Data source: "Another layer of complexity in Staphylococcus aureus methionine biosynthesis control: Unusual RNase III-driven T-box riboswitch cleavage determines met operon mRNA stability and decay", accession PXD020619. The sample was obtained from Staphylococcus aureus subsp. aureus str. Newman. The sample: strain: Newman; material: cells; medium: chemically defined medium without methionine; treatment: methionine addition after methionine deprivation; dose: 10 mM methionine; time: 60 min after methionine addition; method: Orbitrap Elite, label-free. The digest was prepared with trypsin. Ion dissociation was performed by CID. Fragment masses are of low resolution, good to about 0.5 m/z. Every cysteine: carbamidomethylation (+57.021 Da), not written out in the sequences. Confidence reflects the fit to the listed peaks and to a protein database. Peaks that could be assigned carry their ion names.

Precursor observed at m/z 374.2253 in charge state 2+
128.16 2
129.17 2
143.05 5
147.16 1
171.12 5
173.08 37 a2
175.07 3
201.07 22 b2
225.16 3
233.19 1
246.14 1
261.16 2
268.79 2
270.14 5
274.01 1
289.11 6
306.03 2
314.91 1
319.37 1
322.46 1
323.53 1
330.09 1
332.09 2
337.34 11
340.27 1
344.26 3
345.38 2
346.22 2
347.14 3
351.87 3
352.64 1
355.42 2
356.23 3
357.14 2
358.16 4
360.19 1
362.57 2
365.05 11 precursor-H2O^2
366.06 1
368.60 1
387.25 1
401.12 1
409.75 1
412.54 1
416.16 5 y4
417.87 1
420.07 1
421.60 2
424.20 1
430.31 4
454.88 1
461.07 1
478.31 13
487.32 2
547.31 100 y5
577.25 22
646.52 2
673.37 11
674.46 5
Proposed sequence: TVMAVVK
Estimated confidence: 99%
Modified residues: none
Formula: C33H62N8O9S
Error: +0.0 ppm
Bonds covered: 2 of 6
From protein: Alanine racemase (alr, A6QIR5)
Residues: 33-39
Neutral mass: 746.436 Da
Stretches of unproven order: T1-V2, A4-K7